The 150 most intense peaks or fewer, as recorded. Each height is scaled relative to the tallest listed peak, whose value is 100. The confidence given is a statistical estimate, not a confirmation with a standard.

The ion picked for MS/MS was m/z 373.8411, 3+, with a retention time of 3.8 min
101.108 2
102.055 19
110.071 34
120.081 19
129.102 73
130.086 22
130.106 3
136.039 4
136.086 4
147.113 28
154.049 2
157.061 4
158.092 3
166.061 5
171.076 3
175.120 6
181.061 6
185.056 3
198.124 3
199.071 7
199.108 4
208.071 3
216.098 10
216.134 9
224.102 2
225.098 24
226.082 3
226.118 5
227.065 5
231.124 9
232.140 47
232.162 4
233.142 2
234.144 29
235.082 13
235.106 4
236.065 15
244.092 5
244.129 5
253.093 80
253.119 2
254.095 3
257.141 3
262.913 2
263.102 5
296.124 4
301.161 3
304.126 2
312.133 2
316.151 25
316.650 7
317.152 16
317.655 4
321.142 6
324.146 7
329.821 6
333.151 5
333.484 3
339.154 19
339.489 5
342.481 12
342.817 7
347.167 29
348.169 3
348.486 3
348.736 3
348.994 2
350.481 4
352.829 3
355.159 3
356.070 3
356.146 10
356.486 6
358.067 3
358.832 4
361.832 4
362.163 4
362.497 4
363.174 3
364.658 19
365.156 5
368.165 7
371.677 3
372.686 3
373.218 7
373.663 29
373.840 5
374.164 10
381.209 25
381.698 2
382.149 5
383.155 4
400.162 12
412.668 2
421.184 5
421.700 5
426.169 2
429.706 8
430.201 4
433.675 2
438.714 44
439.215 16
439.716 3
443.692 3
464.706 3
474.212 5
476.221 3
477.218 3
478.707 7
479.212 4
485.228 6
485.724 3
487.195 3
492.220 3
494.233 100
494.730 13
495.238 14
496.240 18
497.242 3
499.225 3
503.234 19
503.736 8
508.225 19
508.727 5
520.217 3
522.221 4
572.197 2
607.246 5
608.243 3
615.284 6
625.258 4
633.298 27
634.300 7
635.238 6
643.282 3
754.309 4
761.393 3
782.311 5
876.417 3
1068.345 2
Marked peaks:
| m/z | ion |
|---|---|
| 147.11 | y1 +K |
| 234.14 | y2 +S |
| 381.21 | y3 +F |
| 496.24 | y4 +D |
| 633.30 | y5 +H |
| 761.39 | y6 +K |
| 876.42 | y7 +D |
| 438.71 | y7^2 |
| 503.23 | y8^2 +E |
| 244.09 | b2 +NE |
| 443.69 | b7^2 |
| 129.10 | y1-H2O |
| 130.09 | y1-NH3 |
| 216.13 | y2-H2O |
| 615.28 | y5-H2O |
| 429.71 | y7-H2O^2 |
| 430.20 | y7-NH3^2 |
| 494.23 | y8-H2O^2 |
| 226.08 | b2-H2O |
| 227.07 | b2-NH3 |
| 235.11 | b4-H2O^2 |
| 607.25 | b5-NH3 |
| 304.13 | b5-NH3^2 |
| 216.10 | a2 |
| 368.17 | parent-NH3^3 |
| 373.84 | parent^3 |
| 225.10 | int(HD-CO) |
| 244.13 | int(DK) |
| 253.09 | int(HD) |
| 263.10 | int(DF) |
| 400.16 | int(HDF) |
| 487.20 | int(HDFS) |
| 101.11 | imm K |
| 102.06 | imm E |
| 110.07 | imm H |
| 120.08 | imm F |
| 130.11 | y1-H2O+i |
| 254.10 | int(HD)+i |
| 439.22 | y7^2+i |
| 439.72 | y7^2+2i |
| 494.73 | y8-H2O^2+i |
| 497.24 | y4+i |
| 503.74 | y8^2+i |
| 608.24 | b5-NH3+i |
| 634.30 | y5+i |
Ranking:
1) NEDKHDFSK - secure
PTMs: none
Chemical formula: C47H70N14O18
Precursor mass error: +2.0 ppm
Bond coverage: 8 of 8
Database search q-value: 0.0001
Measured neutral mass: 1118.501 Da
Stretches of unproven order: none

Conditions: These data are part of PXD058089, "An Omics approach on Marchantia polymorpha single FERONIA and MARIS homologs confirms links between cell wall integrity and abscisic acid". The biological material was derived from Marchantia polymorpha. Digestion was done with trypsin. The mass spectrometer used was Q Exactive Plus, with HCD as the fragmentation method.